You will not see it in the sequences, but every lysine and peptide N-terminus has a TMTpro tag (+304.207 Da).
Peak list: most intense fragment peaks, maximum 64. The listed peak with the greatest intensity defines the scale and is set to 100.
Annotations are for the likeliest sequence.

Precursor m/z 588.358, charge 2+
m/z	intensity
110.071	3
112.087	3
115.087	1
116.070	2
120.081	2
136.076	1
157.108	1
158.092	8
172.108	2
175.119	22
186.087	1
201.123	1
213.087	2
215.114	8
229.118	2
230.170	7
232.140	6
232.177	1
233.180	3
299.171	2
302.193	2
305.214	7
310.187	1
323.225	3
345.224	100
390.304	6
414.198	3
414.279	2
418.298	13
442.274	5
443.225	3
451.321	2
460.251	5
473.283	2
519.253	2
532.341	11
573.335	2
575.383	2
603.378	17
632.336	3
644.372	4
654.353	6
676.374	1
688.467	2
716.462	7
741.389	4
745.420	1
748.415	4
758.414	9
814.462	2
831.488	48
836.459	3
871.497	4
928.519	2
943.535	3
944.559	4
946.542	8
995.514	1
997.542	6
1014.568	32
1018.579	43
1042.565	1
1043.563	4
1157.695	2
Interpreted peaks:
R-17 immonium: 112.087
y(1)-18: 157.108
y(1)-17: 158.092
y(1): 175.119
internal-NA: 186.087
internal-LD-28: 201.123
y(2)-17: 215.114
internal-LD: 229.118
y(2): 232.140
internal-NAL: 299.171
tag ion: 305.214
y(3): 345.224
a(1): 390.304
internal-NALD: 414.198
b(1): 418.298
y(4)-17: 443.225
y(4): 460.251
b(2): 532.341
y(5): 573.335
a(3): 575.383
b(3): 603.378
y(6): 644.372
a(4): 688.467
b(4): 716.462
y(7)-17: 741.389
y(7): 758.414
b(5)-17: 814.462
b(5): 831.488
Matches:
* LNALDLGR, 99%
Modifications: only the fixed ones | Formula: C45[13C]7H91N13[15N]2O15 | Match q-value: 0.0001 | Source protein: Eukaryotic elongation factor 2 kinase (Eef2k, O08796) | Location: 508-515 | Measured neutral mass: 1174.701 Da | Order taken from the database: none

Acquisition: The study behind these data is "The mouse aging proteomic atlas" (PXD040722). Organism of origin: Mus musculus. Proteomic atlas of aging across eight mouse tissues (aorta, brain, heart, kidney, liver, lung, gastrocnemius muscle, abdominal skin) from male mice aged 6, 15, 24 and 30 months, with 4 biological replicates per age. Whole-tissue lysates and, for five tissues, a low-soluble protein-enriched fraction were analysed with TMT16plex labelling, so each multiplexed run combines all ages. Peptides were produced with trypsin as the protease. MS used: Orbitrap Fusion Lumos.